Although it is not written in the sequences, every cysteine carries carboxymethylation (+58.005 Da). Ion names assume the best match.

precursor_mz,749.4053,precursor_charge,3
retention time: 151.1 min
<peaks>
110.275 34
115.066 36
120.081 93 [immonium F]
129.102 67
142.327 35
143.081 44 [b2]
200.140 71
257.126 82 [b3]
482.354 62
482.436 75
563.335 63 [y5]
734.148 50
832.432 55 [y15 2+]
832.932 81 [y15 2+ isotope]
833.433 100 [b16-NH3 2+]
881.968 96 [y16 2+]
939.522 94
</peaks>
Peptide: AANILVGENLVCKIADFGLAR selected as M+1
ID confidence: good
Mods: only the fixed ones
Formula: C99H165N27O30S
Theoretical neutral mass: 2244.1936 Da
Backbone bonds with an ion: 5 of 20
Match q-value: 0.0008
Order not fixed by the main ion series: G7-D16, F17-R21

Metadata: Sample source (organism): Homo sapiens. Conditions of this sample: material: immortalized podocytes, streptavidin pulldown; treatment: BioID bait Rac1; genotype: wild type. The protein sample was treated with trypsin for digestion. Measured on Orbitrap Fusion.